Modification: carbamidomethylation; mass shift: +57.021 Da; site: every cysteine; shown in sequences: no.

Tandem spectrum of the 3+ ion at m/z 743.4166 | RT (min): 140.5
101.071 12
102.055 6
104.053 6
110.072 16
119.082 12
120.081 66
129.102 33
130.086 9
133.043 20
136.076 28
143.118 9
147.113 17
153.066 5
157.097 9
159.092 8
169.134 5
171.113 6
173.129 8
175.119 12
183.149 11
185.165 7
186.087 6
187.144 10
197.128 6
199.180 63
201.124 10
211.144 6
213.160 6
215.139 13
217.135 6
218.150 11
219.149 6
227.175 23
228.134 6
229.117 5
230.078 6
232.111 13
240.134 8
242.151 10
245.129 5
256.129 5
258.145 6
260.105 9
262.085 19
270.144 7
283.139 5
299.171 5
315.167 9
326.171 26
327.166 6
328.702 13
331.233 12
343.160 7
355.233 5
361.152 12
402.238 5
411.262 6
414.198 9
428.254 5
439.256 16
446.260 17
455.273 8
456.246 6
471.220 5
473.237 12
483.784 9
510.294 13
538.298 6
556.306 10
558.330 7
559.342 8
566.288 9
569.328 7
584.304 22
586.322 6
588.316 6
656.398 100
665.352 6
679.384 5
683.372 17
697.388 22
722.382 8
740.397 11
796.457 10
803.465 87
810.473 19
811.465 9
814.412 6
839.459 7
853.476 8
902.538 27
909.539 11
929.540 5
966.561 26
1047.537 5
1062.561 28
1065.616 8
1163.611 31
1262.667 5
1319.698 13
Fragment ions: 120.081 is Imm-F | 129.102 is y1-H2O | 130.086 is y1-NH3 | 133.043 is Imm-C(cam) | 143.118 is internal GI-CO | 147.113 is y1 | 157.097 is internal VG | 171.113 is internal GI | 183.149 is internal PI-CO | 185.165 is internal LV-CO | 199.180 is a2 | 201.124 is y2-NH3 | 211.144 is internal PI | 213.160 is internal LV | 217.135 is internal FP-CO | 218.150 is y2 | 227.175 is b2 | 228.134 is internal GGI | 229.117 is internal IN(deam) | 230.078 is internal N(deam)GG | 232.111 is internal CV-CO | 240.134 is internal GVT-H2O | 242.151 is internal GIA | 245.129 is internal FP | 258.145 is internal GVT | 260.105 is internal CV | 262.085 is internal TC | 299.171 is internal GGIA | 326.171 is internal PID | 328.702 is y6++ | 331.233 is y3 | 343.160 is internal IN(deam)GG | 355.233 is internal IAGL | 361.152 is internal VTC | 402.238 is y7++ | 428.254 is y4-H2O | 439.256 is internal PIDL | 446.260 is y4 | 456.246 is b5 | 473.237 is internal FPID | 510.294 is internal PIDLA | 559.342 is y5 | 569.328 is b6 | 656.398 is y6 | 679.384 is b8-H2O | 697.388 is b8 | 803.465 is y7 | 810.473 is b9 | 902.538 is y8 | 909.539 is b10 | 966.561 is b11 | 1062.561 is y9 | 1065.616 is b12 | 1163.611 is y10 | 1262.667 is y11 | 1319.698 is y12
Call: LIN(deam)GGIAGLVGVTCVFPIDLAK (95%)
Molecular formula: C102H170N24O29S | Calculated monoisotopic mass: 2227.2286 Da | Explained intensity: 71% | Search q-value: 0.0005 | Neutral mass: 2227.228 Da

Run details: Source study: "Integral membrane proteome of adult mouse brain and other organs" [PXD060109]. Origin (species): Mus musculus. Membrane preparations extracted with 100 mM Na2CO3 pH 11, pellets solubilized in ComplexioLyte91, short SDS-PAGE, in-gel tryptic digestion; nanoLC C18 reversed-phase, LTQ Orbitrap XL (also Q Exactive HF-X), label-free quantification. Sample details: genotype: wild type; material: forebrain; extract: integral membrane fraction (carbonate-extracted); time: adult. For digestion, trypsin was used.